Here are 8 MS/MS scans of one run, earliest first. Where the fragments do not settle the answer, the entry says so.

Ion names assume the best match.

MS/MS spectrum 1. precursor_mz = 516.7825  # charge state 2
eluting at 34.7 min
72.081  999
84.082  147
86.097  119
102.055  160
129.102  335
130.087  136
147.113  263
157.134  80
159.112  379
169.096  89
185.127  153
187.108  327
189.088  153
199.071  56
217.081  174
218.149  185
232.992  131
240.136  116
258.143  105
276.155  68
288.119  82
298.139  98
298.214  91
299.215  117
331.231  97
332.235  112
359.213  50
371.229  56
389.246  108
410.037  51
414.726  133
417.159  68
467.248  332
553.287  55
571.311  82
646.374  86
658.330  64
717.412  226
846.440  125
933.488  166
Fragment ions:
  72.081 immonium V
  84.082 immonium K-NH3
  86.097 immonium L/I
  102.055 immonium E
  129.102 y1-H2O
  130.087 y1-NH3
  147.113 y1
  159.112 a2
  169.096 b2-H2O
  187.108 b2
  189.088 internal SE-CO
  199.071 internal SE-H2O
  217.081 internal SE
  258.143 y2-H2O
  276.155 y2
  288.119 internal SEA
  298.139 b3-H2O
  359.213 y6++
  371.229 y3-H2O
  414.726 y7-H2O++
  417.159 internal SEAE
  467.248 y8++
  646.374 y5
  717.412 y6
  933.488 y8
Matches:
1) VSEAEKLEK (prob. 99%)
Molecular formula: C44H77N11O17; Mass error: +0.5 ppm; Share of listed intensity explained: 75%; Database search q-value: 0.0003; From protein: Trans-2-decenoyl-[acyl-carrier-protein] isomerase (fabM, Q8DR19); Order taken from the database: E5-L7

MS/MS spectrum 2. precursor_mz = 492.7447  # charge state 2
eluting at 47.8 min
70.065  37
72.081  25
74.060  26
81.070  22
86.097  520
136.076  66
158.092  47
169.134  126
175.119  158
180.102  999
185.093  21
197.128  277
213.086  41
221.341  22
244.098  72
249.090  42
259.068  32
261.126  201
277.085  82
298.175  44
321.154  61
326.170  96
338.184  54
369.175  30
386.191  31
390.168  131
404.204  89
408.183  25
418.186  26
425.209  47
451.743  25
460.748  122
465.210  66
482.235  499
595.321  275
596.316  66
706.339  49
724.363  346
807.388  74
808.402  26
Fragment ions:
  86.097 immonium L/I
  136.076 immonium Y
  158.092 y1-NH3
  175.119 y1
  197.128 b2-CH4SO
  249.090 internal M[Oxidation]E-CO
  261.126 b2
  277.085 internal M[Oxidation]E
  321.154 y2-NH3
  326.170 b3-CH4SO
  338.184 y2
  390.168 b3
  408.183 y3-NH3
  425.209 y3
  460.748 precursor-CH4SO++
  465.210 y4-NH3
  482.235 y4
  595.321 y5
  724.363 y6
Matches:
1) LM[Oxidation]EIGSYR (prob. 99%)
Molecular formula: C42H69N11O14S; Mass error: +0.2 ppm; Share of listed intensity explained: 62%; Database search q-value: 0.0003; From protein: Small ribosomal subunit protein uS13 (rpsM, Q04ML3); Order taken from the database: L1-M2

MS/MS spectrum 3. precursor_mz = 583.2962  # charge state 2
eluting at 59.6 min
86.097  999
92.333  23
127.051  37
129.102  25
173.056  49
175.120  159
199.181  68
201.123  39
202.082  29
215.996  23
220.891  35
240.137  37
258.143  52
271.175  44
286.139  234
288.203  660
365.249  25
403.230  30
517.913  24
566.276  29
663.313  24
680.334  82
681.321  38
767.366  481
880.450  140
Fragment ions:
  86.097 immonium L/I
  173.056 b2
  175.120 y1
  201.123 internal IS
  202.082 internal SN
  258.143 a3
  271.175 y2-NH3
  286.139 b3
  288.203 y2
  403.230 y3
  663.313 y5-NH3
  680.334 y5
  767.366 y6
  880.450 y7
Matches:
1) GDIISNYDIR (prob. 99%)
Molecular formula: C50H80N14O18; Mass error: +0.3 ppm; Share of listed intensity explained: 89%; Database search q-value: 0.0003; From protein: S-ribosylhomocysteine lyase (luxS, Q04MC2); Order taken from the database: G1-D2, N6-Y7

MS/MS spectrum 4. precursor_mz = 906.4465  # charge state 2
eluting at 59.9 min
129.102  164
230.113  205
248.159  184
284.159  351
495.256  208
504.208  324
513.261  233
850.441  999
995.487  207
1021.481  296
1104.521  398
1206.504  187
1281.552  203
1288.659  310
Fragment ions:
  129.102 y1-H2O
  230.113 internal SAA
  248.159 y2
  284.159 b3-H2O
  504.208 internal PNYE
  513.261 b6-H2O
  850.441 y7
  1021.481 y9
  1288.659 y12-CH4SO
Matches:
1) STLSAAIM[Oxidation]GNPNYEVTK (prob. 60%)

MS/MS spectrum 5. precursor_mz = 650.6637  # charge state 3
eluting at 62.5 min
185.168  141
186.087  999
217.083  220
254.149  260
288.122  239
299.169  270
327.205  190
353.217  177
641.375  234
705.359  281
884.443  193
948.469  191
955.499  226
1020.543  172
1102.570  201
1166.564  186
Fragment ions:
  186.087 b2
  217.083 internal SE
  299.169 b3
  641.375 y6-CH4SO
  705.359 y6
  948.469 y8
  1166.564 y10
Matches:
1) ANLVVSEAFANEGPTM[Oxidation]KR (prob. 90%)
Molecular formula: C83H136N24O28S; Mass error: +0.8 ppm; Share of listed intensity explained: 57%; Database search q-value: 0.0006; From protein: Large ribosomal subunit protein uL22 (rplV, Q04MN1); Order taken from the database: A1-N2, V4-A8, F9-A10, N11-E12, G13-R18

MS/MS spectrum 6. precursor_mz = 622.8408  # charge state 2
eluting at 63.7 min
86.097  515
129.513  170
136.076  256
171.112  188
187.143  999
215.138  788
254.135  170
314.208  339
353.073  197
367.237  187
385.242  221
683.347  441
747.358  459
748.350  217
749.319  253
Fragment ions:
  86.097 immonium L/I
  171.112 internal VA
  187.143 a2
  215.138 b2
  314.208 b3
  367.237 b4-H2O
  385.242 b4
  747.358 y7
Matches:
1) TIVALPGAMM[Oxidation]PK (prob. 45%)
2) TIVALPGAM[Oxidation]MPK (prob. 45%)
Localization is not certain.
From protein: tRNA-binding domain-containing protein (SPD_1713, A0A0H2ZLZ0)

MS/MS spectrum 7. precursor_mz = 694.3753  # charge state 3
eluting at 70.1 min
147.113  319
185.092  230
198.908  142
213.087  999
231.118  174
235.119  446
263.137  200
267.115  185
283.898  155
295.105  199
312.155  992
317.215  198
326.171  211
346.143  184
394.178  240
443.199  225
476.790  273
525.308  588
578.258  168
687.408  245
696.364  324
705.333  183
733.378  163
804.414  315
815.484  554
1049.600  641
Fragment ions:
  147.113 y1
  312.155 internal PDV
  317.215 y3
  326.171 b3
  346.143 internal DVM
  394.178 internal VMY
  443.199 internal PDVM
  476.790 y8++
  525.308 y9++
  687.408 y6
  815.484 y7
  1049.600 y9
Matches:
1) IPDVMYVVDPHKEQIAVK (prob. 90%)
Molecular formula: C95H153N23O27S; Mass error: +0.7 ppm; Share of listed intensity explained: 55%; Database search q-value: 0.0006; From protein: Small ribosomal subunit protein uS2 (rpsB, Q04HW3); Order taken from the database: I1-D3, V4-D9, E13-I15, A16-V17

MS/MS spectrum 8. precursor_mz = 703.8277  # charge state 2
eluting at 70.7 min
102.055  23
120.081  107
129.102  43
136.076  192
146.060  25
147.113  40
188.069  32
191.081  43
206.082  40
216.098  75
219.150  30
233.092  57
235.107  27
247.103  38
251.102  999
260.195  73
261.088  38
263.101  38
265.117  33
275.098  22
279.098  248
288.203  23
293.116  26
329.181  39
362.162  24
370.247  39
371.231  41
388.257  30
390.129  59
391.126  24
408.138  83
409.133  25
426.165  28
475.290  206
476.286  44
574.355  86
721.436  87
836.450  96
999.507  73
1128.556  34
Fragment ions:
  102.055 immonium E
  120.081 immonium F
  129.102 y1-H2O
  136.076 immonium Y
  147.113 y1
  216.098 internal SQ
  235.107 internal DF-CO
  251.102 a2
  260.195 y2
  261.088 b2-H2O
  263.101 internal DF
  279.098 b2
  329.181 internal SQL
  370.247 y3-H2O
  371.231 y3-NH3
  388.257 y3
  390.129 b3-H2O
  408.138 b3
  426.165 internal YDF
  475.290 y4
  574.355 y5
  721.436 y6
  836.450 y7
  999.507 y8
  1128.556 y9
Matches:
1) DYEYDFVSQLK (prob. 99%)
Molecular formula: C65H91N13O22; Mass error: +0.5 ppm; Share of listed intensity explained: 85%; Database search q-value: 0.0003; From protein: GMP reductase (guaC, Q04K71); Order taken from the database: D1-Y2

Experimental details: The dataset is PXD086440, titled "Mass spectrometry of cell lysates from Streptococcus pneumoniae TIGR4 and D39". The study's record names Streptococcus pneumoniae TIGR4 and Streptococcus pneumoniae D39. Experimental condition: strain: D39; genotype: wild type; material: cell lysate; extract: size-exclusion fractions 4-5, >10 kDa, SDS-PAGE band. Protein digestion was performed with trypsin. Instrument = Q Exactive HF; fragmentation = HCD.